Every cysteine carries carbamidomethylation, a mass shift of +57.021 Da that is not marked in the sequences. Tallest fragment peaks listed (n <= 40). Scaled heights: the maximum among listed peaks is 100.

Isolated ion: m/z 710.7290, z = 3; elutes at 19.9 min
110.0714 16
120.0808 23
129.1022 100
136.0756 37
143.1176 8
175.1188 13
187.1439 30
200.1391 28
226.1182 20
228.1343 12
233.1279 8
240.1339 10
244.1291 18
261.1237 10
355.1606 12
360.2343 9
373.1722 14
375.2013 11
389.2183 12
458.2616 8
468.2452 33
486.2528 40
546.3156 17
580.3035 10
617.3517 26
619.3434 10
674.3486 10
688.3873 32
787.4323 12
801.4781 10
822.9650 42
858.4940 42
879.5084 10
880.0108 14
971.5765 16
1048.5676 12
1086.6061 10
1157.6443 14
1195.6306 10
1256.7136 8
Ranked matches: {"[+42.0106]-SDKLPYKVADIGLAAWGRK": "99%"}
Calculated mass: 2129.1633 Da | Precursor mass error: +0.9 ppm | Matched intensity: 72% | Bond coverage: 12 of 18 | Source protein: Adenosylhomocysteinase (AHCY, P23526) | Residues: 2-20 | Precursor neutral mass: 2129.165 Da | Stretches of unproven order: S1-K3, P5-K7, G17-K19
Peaks accounted for:
129.1022: y1-H2O
136.0756: immonium Y
233.1279: int(PY-CO)
244.1291: int(DK)
261.1237: int(PY)
355.1606: b3-H2O
360.2343: y3
373.1722: b3
389.2183: int(PYK)
458.2616: a4
468.2452: b4-H2O
486.2528: b4
546.3156: y4
580.3035: b10^2
617.3517: y5
674.3486: int(PYKVAD)
688.3873: y6
801.4781: y7
822.9650: y15^2
858.4940: y8
879.5084: y16^2
880.0108: y16^2 13C
971.5765: y9
1086.6061: y10
1157.6443: y11
1256.7136: y12

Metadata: The material is from Homo sapiens. Digestion of the proteins employed trypsin. Fragmentation was carried out by HCD.